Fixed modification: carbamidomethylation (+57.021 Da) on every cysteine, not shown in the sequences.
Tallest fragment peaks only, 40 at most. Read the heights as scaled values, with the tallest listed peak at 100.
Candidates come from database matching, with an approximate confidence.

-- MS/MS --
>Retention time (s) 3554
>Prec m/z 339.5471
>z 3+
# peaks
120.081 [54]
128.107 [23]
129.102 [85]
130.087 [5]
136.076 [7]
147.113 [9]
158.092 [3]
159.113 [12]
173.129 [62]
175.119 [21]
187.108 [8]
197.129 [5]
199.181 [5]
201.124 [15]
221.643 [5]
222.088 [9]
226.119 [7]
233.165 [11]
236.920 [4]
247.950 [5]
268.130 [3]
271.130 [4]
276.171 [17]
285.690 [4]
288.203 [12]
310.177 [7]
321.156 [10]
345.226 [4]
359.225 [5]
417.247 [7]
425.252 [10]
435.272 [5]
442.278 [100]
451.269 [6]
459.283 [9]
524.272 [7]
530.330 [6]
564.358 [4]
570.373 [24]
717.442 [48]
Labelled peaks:
120.081: immonium F
158.092: y1-NH3
159.113: a2
173.129: int(SI-CO)
175.119: y1
187.108: b2
201.124: int(SI)
221.643: y4²⁺
276.171: int(FK)
285.690: y5²⁺
288.203: y2
345.226: y3
359.225: y6²⁺
425.252: y4-NH3
442.278: y4
459.283: y8²⁺
570.373: y5
717.442: y6
Plausible peptides:
1) VSIFKPGLR, confident, 99%
Modified residues: none; Chemical formula: C48H81N13O11; Precursor error: +1.6 ppm; Intensity explained: 64%; Bonds covered: 8 of 8; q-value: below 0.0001; From protein: Mitochondrial single-stranded DNA-binding protein (732919, Q1HQ48); Taxon: Bombyx mori; Measured neutral mass: 1015.619 Da; Order not shown by the fragments: none

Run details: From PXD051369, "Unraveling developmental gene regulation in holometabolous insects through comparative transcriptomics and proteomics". In terms of species, the sample is from Bombyx mori. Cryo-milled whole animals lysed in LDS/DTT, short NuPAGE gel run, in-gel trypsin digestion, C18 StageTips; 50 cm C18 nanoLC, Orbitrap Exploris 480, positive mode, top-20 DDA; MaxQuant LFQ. Experimental condition: material: whole animal; time: pupa, day 3 post-pupation; stage: pupa. The protein sample was treated with trypsin for digestion. Acquisition details: instrument Orbitrap Exploris 480, fragmentation HCD.